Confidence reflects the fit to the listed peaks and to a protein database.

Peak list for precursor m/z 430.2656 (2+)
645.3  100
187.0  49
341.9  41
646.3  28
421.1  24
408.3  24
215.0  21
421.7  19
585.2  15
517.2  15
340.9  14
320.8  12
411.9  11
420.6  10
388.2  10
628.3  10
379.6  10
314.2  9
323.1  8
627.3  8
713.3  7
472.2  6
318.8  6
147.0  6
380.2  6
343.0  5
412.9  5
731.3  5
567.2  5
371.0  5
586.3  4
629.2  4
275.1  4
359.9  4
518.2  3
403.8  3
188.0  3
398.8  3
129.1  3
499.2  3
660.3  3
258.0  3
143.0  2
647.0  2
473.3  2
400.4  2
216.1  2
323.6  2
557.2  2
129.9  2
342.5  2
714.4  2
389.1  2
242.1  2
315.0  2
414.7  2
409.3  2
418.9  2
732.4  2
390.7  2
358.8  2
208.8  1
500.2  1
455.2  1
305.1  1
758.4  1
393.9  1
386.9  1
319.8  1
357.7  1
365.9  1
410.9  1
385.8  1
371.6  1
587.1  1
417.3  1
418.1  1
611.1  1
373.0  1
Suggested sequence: TLQELKK
Confidence in the match: strong
PTMs: none | Precursor error: -1.0 ppm | Matched intensity: 61% | Neutral mass: 858.517 Da | Residues whose order the peaks leave open: none
Assigned peaks:
  645.3 y5
  187.0 a2
  646.3 y5 iso1
  421.1 precursor-H2O++
  215.0 b2
  585.2 b5
  517.2 y4
  388.2 y3
  628.3 y5-NH3
  379.6 y6++
  314.2 y5-H2O++
  323.1 y5++
  627.3 y5-H2O
  713.3 b6
  472.2 b4
  147.0 y1
  567.2 b5-H2O
  586.3 b5 iso1
  629.2 y5-NH3 iso1
  275.1 y2
  518.2 y4 iso1
  129.1 y1-H2O
  499.2 y4-H2O
  258.0 y2-NH3
  473.3 b4 iso1
  557.2 a5
  714.4 b6 iso1
  389.1 y3 iso1

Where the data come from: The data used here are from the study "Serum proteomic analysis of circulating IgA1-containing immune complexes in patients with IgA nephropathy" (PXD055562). The sample is from Homo sapiens. Peptides were produced with trypsin as the protease. Instrument for these spectra: LTQ Orbitrap Velos. Low-resolution MS/MS; allow 0.5 m/z on fragment masses.